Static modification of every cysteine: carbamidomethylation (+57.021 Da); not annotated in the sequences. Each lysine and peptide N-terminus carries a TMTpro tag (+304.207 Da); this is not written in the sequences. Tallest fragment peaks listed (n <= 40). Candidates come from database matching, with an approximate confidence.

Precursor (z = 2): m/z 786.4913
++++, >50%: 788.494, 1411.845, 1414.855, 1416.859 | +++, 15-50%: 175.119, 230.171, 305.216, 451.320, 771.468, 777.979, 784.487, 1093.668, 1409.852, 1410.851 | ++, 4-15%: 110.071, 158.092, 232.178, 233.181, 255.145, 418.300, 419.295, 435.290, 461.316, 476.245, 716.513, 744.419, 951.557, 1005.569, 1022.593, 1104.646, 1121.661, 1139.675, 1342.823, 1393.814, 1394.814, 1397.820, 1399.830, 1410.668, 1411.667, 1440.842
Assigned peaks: 451.320 y_1, 784.487 y_4, 461.316 b_1, 788.494 b_4, 951.557 b_5, 1022.593 b_6, 1121.661 b_7, 771.468 b_4-NH3, 1005.569 b_6-NH3, 1104.646 b_7-NH3, 1093.668 a_7, 777.979 precursor-NH3(2+), 305.216 tag ion
Candidate sequences:
#1 RVIDYAVK (0.98)
Modified residues: only the fixed ones | Calculated mass: 1570.9692 Da | Error: -0.7 ppm | Explained intensity: 36% | Bonds covered: 5 of 7 | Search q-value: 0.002 | Taxon: Homo sapiens | Neutral mass: 1570.968 Da

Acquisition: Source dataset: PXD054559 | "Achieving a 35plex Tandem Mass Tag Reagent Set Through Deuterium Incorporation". Source species: Homo sapiens. Proteolytic enzyme: trypsin. Fragment ions were generated by HCD.